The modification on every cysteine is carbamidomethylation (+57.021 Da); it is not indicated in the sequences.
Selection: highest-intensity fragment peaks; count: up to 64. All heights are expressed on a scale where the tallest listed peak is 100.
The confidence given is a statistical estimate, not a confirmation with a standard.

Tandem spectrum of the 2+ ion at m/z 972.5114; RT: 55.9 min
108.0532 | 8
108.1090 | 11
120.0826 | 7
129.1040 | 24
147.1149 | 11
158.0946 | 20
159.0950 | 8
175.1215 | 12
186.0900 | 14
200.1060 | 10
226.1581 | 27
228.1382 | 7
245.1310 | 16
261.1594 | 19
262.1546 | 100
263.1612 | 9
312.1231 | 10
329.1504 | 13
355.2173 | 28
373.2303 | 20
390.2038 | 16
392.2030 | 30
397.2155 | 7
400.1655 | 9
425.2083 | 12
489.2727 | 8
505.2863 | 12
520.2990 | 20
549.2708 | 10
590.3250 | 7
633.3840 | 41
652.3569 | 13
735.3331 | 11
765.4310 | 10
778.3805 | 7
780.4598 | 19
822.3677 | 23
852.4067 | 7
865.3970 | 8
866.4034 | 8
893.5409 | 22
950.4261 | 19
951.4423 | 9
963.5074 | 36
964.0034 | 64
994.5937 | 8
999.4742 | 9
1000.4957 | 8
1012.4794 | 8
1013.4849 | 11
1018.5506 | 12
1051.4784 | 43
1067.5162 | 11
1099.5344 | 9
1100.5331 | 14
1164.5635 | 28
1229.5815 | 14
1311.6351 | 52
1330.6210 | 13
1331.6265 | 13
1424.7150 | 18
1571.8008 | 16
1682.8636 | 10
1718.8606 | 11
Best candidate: KPFFIFLTQSGETADSR
Posterior probability: 0.99
PTMs: none | Molecular formula: C89H134N22O27 | Matched intensity: 66% | Backbone bonds with an ion: 12 of 16 | Observed mass: 1943.008 Da
Interpreted peaks: Imm-F at 120.0826, y1-NH3 at 158.0946, y1 at 175.1215, b2 at 226.1581, y2-NH3 at 245.1310, y2 at 262.1546, b3-H2O at 355.2173, b3 at 373.2303, internal-PFF at 392.2030, internal-PFFI at 505.2863, b4 at 520.2990, y5 at 549.2708, b5 at 633.3840, internal-PFFIF at 652.3569, y7 at 735.3331, b6 at 780.4598, y8 at 822.3677, b7 at 893.5409, y9 at 950.4261, prec-H2O++ at 963.5074, prec-NH3++ at 964.0034, b8 at 994.5937, y10 at 1051.4784, y11 at 1164.5635, y12 at 1311.6351, y13 at 1424.7150, y14 at 1571.8008, b15 at 1682.8636, y15 at 1718.8606

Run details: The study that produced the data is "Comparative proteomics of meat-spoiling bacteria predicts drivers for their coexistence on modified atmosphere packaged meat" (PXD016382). Sample details: material: bacterial cells; medium: meat simulation medium; time: exponential growth phase. The peptides come from proteins digested with trypsin. Spectra from Q Exactive HF-X, fragmentation method HCD.